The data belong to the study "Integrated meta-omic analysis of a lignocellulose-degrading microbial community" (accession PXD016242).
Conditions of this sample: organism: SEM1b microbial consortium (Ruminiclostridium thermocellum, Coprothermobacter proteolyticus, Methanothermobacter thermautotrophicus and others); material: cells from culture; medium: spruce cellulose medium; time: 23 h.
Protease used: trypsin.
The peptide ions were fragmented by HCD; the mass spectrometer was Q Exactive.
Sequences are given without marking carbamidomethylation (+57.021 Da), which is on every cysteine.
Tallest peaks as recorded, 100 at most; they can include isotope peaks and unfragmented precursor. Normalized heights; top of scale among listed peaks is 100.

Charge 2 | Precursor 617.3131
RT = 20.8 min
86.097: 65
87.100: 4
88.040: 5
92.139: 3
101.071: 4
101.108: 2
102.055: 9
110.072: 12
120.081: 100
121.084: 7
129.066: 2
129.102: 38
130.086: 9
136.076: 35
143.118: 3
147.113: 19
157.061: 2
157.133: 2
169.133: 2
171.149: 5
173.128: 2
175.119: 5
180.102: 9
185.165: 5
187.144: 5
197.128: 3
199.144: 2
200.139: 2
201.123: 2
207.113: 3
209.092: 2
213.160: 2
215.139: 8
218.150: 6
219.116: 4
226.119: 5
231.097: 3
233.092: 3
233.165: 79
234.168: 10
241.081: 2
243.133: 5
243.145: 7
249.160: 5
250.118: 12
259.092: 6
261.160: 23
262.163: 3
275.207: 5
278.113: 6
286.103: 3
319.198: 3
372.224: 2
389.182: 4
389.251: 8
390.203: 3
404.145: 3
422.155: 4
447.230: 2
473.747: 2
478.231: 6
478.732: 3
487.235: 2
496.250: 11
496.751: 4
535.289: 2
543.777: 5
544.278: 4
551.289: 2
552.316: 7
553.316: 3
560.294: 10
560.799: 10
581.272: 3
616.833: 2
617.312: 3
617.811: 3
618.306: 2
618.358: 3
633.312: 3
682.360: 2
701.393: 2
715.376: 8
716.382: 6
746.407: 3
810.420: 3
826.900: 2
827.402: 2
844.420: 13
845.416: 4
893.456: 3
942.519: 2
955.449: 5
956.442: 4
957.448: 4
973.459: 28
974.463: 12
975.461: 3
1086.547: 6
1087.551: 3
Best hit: FLEEYYNKK (prob. 99%)
Formula: C59H84N12O17
Precursor mass error: +3.2 ppm
Bond coverage: 8 of 8
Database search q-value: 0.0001
Taxon: Acetivibrio thermocellus
Residues the ladder does not order: none
Marked peaks: 86.10: imm. L/I, 87.10: imm. L/I M+1, 101.11: imm. K, 102.06: imm. E, 120.08: imm. F, 121.08: imm. F M+1, 129.10: y1-H2O, 130.09: y1-NH3, 136.08: imm. Y, 147.11: y1, 215.14: internal LE-CO, 231.10: internal EE-CO, 233.17: a2, 234.17: a2 M+1, 241.08: internal EE-H2O, 243.13: internal LE, 243.15: internal NK, 250.12: internal YN-CO, 259.09: internal EE, 261.16: b2, 262.16: b2 M+1, 275.21: y2, 278.11: internal YN, 372.22: y3-NH3, 389.25: y3, 390.20: b3, 404.15: internal EEY-H2O, 422.16: internal EEY, 478.23: y7-H2O++, 478.73: y7-H2O++ M+1, 487.24: y7++, 535.29: y4-NH3, 543.78: y8++, 544.28: y8++ M+1, 552.32: y4, 553.32: y4 M+1, 617.31: precursor++, 617.81: precursor++ M+1, 715.38: y5, 716.38: y5 M+1, 844.42: y6, 845.42: y6 M+1, 955.45: y7-H2O, 973.46: y7, 974.46: y7 M+1, 975.46: y7 M+2, 1086.55: y8, 1087.55: y8 M+1